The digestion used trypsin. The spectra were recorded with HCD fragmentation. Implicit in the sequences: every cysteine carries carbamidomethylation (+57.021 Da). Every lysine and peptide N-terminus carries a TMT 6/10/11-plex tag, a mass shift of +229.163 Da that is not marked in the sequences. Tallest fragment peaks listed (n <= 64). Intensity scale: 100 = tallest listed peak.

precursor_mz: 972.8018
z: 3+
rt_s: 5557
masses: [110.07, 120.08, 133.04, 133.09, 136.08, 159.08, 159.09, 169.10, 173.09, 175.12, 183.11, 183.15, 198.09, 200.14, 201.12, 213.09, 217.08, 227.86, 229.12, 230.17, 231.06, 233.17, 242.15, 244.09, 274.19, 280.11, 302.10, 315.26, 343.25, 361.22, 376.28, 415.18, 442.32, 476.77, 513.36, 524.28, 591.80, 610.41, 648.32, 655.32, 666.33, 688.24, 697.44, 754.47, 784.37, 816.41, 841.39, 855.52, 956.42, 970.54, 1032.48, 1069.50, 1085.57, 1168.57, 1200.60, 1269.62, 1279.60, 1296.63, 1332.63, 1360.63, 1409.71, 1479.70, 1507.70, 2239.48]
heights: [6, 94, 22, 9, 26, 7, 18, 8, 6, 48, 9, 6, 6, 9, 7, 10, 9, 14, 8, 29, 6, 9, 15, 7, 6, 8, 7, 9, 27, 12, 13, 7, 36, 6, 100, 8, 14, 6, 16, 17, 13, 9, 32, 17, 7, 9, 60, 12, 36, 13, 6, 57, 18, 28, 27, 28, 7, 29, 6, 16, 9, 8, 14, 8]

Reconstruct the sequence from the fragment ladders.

The neutral mass is 2915.384 Da for the 3+ precursor at m/z 972.8018.

y ions, from the C-terminus, starting at water plus a proton (19.018):
y1 175.12: +156.10 = R
y2 274.19: +99.07 = V
y3 361.22: +87.03 = S
y4 524.28: +163.06 = Y
y5 655.32: +131.04 = M
y6 784.37: +129.05 = E
y7 841.39: +57.02 = G
y8 956.42: +115.03 = D
y9 1069.50: +113.08 = L/I
y10 1168.57: +99.07 = V
y11 1296.63: +128.06 = Q
y12 1409.71: +113.08 = L/I
Spacing between the final y ion and MH+: 1506.68 = unidentified residues

b series read N-terminus first; origin at a proton (1.007):
b1 343.25: +342.24 = L/I with the terminal +229.16
b2 442.32: +99.07 = V
b3 513.36: +71.04 = A
b4 610.41: +97.05 = P
b5 697.44: +87.03 = S
b6 754.47: +57.03 = G
b7 855.52: +101.05 = T
b8 970.54: +115.02 = D
b9 1085.57: +115.03 = D
b10 1200.60: +115.03 = D
b11 1360.63: +160.03 = C(+57.02)
b12 1507.70: +147.07 = F

The spectrum is assigned to IVAPSGTDDDCFIQVIDGEMYSVR, calculated mass 2915.388 Da. The ladders do not distinguish L from I.

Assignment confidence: almost certain
Interpreted peaks:
| m/z | ion |
|---|---|
| 513.36 | b3 |
| 120.08 | imm F |
| 841.39 | y7 |
| 1069.50 | y9 |
| 175.12 | y1 |
| 442.32 | b2 |
| 956.42 | y8 |
| 697.44 | b5 |
| 1296.63 | y11 |
| 230.17 | tag ion |
| 1168.57 | y10 |
| 1200.60 | b10 |
| 343.25 | b1 |
| 136.08 | imm Y |
| 133.04 | imm C(cam) |
| 1085.57 | b9 |
| 655.32 | y5 |
| 754.47 | b6 |
| 1360.63 | b11 |
| 242.15 | int(IQ) |
| 1507.70 | b12 |
| 970.54 | b8 |
| 855.52 | b7 |
| 361.22 | y3 |
| 217.08 | int(TD) |
| 315.26 | a1 |
| 1409.71 | y12 |
| 169.10 | int(AP) |
| 1479.70 | a12 |
| 229.12 | int(ID) |
| 524.28 | y4 |
| 159.08 | int(GT) |
| 784.37 | y6 |
| 1279.60 | y11-17 |
| 201.12 | int(ID-28) |
| 415.18 | int(IDGE) |
| 302.10 | int(DGE) |
| 231.06 | int(DD) |
| 1332.63 | a11 |
| 274.19 | y2 |
| 610.41 | b4 |